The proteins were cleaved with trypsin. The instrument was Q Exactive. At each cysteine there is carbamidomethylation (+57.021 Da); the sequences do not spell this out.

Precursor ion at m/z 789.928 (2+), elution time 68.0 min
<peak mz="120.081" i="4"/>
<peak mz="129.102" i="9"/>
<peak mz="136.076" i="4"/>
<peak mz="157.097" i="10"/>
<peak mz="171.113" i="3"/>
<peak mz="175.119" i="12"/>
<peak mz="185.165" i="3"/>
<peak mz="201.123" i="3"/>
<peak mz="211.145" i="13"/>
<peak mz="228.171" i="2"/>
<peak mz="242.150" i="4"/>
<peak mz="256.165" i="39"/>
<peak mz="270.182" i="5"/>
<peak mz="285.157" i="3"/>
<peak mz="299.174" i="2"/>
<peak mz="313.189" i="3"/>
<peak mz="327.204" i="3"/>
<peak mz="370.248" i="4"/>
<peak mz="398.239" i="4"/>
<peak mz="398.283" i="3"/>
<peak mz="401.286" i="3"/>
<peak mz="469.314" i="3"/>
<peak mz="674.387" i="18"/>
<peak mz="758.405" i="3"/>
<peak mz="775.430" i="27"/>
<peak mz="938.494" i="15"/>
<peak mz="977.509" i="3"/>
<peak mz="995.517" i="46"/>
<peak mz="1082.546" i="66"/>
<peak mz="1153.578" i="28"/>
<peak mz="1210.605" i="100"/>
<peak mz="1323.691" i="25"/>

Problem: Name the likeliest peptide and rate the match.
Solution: VGVLGASGYTGSEIIR
Match probability: 0.99
Other contenders: nothing close

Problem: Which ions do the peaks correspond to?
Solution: 129.102 -> a_2; 136.076 -> Y immonium; 157.097 -> b_2; 171.113 -> int LG; 175.119 -> y_1; 228.171 -> a_3; 242.150 -> int LGA; 256.165 -> b_3; 270.182 -> int GVL; 327.204 -> int GVLG; 401.286 -> y_3; 674.387 -> y_6; 758.405 -> y_7-17; 775.430 -> y_7; 938.494 -> y_8; 977.509 -> y_9-18; 995.517 -> y_9; 1082.546 -> y_10; 1153.578 -> y_11; 1210.605 -> y_12; 1323.691 -> y_13

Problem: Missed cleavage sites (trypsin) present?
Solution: Zero.

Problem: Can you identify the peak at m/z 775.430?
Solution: The identity of the m/z 775.430 peak is y_7: the last 7 residues (TGSEIIR), charge 1+.

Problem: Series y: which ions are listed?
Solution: y1, y3, y6, y7, y8, y9, y10, y11, y12 and y13.

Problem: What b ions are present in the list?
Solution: b2 and b3.